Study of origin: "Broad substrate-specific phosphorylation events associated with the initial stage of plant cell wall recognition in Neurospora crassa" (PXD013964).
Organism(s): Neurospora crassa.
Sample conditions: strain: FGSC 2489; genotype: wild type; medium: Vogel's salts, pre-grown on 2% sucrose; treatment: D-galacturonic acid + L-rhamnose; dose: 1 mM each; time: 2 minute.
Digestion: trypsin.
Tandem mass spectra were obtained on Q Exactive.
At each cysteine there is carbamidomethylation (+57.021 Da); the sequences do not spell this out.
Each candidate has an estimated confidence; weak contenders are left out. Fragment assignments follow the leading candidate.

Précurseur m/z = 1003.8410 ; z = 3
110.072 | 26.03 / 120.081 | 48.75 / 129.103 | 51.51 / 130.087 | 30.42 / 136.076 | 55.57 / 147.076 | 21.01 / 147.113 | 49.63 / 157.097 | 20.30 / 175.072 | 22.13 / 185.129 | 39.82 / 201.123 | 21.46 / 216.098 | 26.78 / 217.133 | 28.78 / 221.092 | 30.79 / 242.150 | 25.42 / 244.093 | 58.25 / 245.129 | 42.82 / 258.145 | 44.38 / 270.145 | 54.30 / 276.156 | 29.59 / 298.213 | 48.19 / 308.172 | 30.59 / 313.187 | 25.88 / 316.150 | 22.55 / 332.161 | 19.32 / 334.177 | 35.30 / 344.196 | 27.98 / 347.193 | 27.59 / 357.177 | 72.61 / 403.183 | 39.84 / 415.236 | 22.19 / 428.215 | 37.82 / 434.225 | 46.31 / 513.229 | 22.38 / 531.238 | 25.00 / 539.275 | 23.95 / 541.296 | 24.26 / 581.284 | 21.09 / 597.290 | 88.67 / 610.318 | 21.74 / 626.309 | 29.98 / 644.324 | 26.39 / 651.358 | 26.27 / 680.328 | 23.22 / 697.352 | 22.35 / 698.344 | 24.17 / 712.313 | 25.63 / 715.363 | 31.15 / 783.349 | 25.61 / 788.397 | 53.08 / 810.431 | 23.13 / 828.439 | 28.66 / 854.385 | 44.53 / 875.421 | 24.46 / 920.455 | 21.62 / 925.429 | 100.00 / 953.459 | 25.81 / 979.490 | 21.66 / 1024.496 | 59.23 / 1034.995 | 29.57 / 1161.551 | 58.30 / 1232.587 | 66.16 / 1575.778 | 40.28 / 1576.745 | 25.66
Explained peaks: 110.072 Imm-H, 120.081 Imm-F, 129.103 y1-H2O, 130.087 y1-NH3, 136.076 Imm-Y, 147.076 a2, 147.113 y1, 157.097 int(GV), 175.072 b2, 185.129 int(LA), 201.123 int(SL), 216.098 int(DQ-CO), 217.133 int(PF-CO), 221.092 int(YG), 242.150 int(QL), 244.093 int(DQ), 245.129 int(PF), 258.145 y2-H2O, 270.145 b3-H2O, 276.156 y2, 298.213 int(LAL), 308.172 int(VAH), 313.187 int(QLA), 316.150 int(SLD), 332.161 int(SPF), 334.177 int(LYG), 344.196 int(PFV), 347.193 y3, 357.177 int(LDQ), 403.183 b4, 415.236 int(PFVA), 428.215 int(DQLA), 434.225 y4, 513.229 b5-H2O, 531.238 b5, 581.284 y11^2+, 597.290 y5, 626.309 b6-H2O, 644.324 b6, 651.358 int(PFVAHV), 697.352 b7-H2O, 698.344 b7-NH3, 712.313 y6, 715.363 b7, 783.349 y7, 788.397 y15^2+, 810.431 b8-H2O, 828.439 b8, 854.385 y8, 875.421 y17^2+, 925.429 y9, 953.459 y19^2+, 1024.496 y10, 1034.995 y20^2+, 1161.551 y11, 1232.587 y12, 1575.778 y15
Proposed sequence: SSLDQLALLYGVSSPFVAHVAAADYSAEK
Estimated probability: 0.99
Chemical formula: C136H209N33O44
Calculated mass: 3008.5131 Da
Error: -4.0 ppm
Backbone bonds with an ion: 22 of 28
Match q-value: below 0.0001
From protein: assimilatory sulfite reductase (NADPH) (cys-2, Q7RZE3)
Observed mass: 3008.501 Da
Order not shown by the fragments: L3-D4, G11-V12, P15-V17